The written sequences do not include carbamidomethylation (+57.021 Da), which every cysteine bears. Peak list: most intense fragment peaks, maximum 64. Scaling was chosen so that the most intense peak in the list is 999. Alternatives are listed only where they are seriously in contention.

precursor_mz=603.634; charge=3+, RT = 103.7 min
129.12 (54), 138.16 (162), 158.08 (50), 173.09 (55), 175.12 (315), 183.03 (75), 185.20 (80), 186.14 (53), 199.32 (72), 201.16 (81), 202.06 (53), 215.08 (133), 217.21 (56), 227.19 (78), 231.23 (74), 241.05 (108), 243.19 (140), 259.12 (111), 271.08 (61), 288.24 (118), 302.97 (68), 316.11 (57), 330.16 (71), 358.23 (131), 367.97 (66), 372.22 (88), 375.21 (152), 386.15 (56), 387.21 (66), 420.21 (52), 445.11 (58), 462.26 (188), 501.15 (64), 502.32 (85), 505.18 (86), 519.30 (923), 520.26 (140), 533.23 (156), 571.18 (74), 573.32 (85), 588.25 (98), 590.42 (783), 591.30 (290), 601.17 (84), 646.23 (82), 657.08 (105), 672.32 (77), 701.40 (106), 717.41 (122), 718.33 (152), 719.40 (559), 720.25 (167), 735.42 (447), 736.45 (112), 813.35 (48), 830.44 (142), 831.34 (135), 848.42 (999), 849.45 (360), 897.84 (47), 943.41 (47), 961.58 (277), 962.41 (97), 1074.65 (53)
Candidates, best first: {"AMSNIAM(ox)LLEEAGSSLR": "moderate", "AM(ox)SNIAMLLEEAGSSLR": "very low"}
Localization is not certain.
Annotation for the leading candidate: 158.08 (y1-NH3), 175.12 (y1), 259.12 (b5 2+), 288.24 (y2), 358.23 (y3-NH3), 375.21 (y3), 386.15 (b4-H2O), 387.21 (b4-NH3), 462.26 (y4), 502.32 (y5-NH3), 519.30 (y5), 520.26 (y5 M+1), 571.18 (b6-NH3), 573.32 (y6-NH3), 588.25 (b6), 590.42 (y6), 591.30 (y6 M+1), 701.40 (y7-H2O), 717.41 (b7-H2O), 718.33 (b7-NH3 or b14 2+), 719.40 (y7), 720.25 (y7 M+1), 735.42 (b7), 736.45 (b7 M+1), 830.44 (b8-H2O or y8-H2O), 848.42 (y8 or b8), 961.58 (y9 or b9), 1074.65 (y10)

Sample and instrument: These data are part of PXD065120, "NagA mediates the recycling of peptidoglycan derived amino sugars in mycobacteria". The sample was obtained from Mycolicibacterium smegmatis. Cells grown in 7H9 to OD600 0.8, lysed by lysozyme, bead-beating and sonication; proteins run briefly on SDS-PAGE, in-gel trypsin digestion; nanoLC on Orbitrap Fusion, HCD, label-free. Cleaved with trypsin. Source instrument: Orbitrap Fusion. Fragments were measured at unit resolution, so match them within 0.5 m/z.